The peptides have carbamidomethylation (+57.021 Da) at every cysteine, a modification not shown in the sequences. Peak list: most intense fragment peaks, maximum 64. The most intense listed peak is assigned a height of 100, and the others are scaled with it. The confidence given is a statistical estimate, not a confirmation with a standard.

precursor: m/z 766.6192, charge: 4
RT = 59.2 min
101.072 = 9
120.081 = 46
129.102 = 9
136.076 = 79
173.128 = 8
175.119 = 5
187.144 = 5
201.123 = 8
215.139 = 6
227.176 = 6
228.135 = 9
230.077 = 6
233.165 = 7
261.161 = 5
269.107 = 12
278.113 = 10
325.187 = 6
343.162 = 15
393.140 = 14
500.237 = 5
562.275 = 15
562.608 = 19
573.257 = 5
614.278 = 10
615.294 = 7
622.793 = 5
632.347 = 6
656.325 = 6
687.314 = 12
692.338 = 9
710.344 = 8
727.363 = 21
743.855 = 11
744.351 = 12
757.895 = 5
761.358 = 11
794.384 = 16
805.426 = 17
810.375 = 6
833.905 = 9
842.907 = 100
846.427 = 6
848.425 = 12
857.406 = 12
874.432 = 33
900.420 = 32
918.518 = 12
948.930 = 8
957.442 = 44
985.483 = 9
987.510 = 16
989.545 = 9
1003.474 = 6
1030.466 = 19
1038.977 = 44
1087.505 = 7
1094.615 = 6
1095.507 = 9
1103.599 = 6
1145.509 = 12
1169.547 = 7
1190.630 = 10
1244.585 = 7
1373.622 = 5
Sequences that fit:
1) INDLEAAFIYNDPTLEVCHSESKQRN | high
Mods: only the fixed ones
Calculated mass: 3062.4404 Da
Explained intensity: 80%
Backbone bonds with an ion: 17 of 25
From protein: Transcription initiation factor TFIID subunit 2 (TAF2, Q6P1X5)
Protein positions: 77-102
Stretches of unproven order: I1-N2, L4-A6, S20-E21, S22-N26
Ion assignments: y5 632.347, y7 +SE 848.425, y8 +H 985.483, y9 +C 1145.509, y9 2+ 573.257, y10 +V 1244.585, y10 2+ 622.793, y11 +E 1373.622, y11 2+ 687.314, y12 2+ +L 743.855, y13 2+ +T 794.384, y14 2+ +P 842.907, y14 3+ 562.275, y15 2+ +D 900.420, y16 2+ +N 957.442, y17 2+ +Y 1038.977, y18 2+ +I 1095.507, b2 +IN 228.135, b3 +D 343.162, b6 +LEA 656.325, b7 +A 727.363, b8 +F 874.432, b9 +I 987.510, y10-NH3 2+ 614.278, y14-H2O 2+ 833.905, y16-NH3 2+ 948.930, y17-NH3 2+ 1030.466, b7-NH3 710.344, b8-NH3 857.406, int. TL-CO 187.144, int. TL 215.139, int. ND 230.077, int. FI-CO 233.165, int. FI 261.161, int. YN 278.113, int. YND 393.140, Q immonium 101.072, F immonium 120.081, Y immonium 136.076, y14 3+ isotope 562.608, y12 2+ isotope 744.351

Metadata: Organism(s): Homo sapiens. Tryptic digests of Jurkat lysates; K-GG peptide immunoprecipitation with crosslinked antibody; offline basic reversed-phase fractionation (8 fractions) for SILAC samples; LC-MS/MS on Q Exactive. Sample conditions: strain: Jurkat; extract: K-GG peptide immunoprecipitation; method: SILAC triple labelling (light/medium/heavy), basic reversed-phase fractionation; fraction: basic reversed-phase fraction 1. Fragmented by HCD.